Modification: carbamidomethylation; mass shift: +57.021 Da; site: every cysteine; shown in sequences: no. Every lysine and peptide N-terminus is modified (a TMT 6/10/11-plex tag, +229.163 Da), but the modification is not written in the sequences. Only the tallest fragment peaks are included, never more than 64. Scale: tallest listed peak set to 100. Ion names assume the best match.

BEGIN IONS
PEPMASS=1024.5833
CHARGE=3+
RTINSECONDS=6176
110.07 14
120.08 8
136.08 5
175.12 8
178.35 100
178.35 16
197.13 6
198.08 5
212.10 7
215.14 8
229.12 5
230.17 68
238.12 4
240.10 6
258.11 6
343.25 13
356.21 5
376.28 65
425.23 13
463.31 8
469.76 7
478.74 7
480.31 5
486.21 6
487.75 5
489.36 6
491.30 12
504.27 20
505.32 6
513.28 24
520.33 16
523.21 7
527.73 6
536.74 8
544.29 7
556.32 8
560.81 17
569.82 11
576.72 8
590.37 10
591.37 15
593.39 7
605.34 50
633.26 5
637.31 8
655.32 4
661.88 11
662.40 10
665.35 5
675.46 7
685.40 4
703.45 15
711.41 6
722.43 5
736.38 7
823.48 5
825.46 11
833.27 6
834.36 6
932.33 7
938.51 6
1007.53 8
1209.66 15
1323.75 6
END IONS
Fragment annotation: 110.07: imm(H), 136.08: imm(Y), 229.12: internal LD, 230.17: whole tag, 343.25: b(1), 376.28: y(1), 463.31: y(2), 469.76: b(6)^2, 480.31: b(2), 504.27: b(7)-H2O^2, 513.28: b(7)^2, 520.33: y(3), 560.81: b(8)-H2O^2, 569.82: b(8)^2, 591.37: y(4), 593.39: b(3), 605.34: b(9)^2, 661.88: b(10)^2, 662.40: y(5), 711.41: b(11)^2, 722.43: b(4), 823.48: b(5), 825.46: y(6), 938.51: b(6), 1007.53: b(7)-H2O, 1209.66: b(9)
ID: LHLETDSLALVALGALDTALYAAGSK
Conf.: confident
Formula: C133[13C]8H233N31[15N]2O42 | Monoisotopic mass: 3070.7320 Da | Mass error: -1.3 ppm | Matched intensity: 54% | Bond coverage: 17 of 25 | Order not shown by the fragments: A12-L20

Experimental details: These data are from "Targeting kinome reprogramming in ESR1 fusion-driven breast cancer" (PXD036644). The study covers Homo sapiens and Mus musculus. Sample details: material: patient-derived xenograft tumor; clinical group: ER-positive breast cancer; fraction: 05. Proteins were subjected to digestion with trypsin. Which instrument and fragmentation? LTQ Orbitrap and HCD.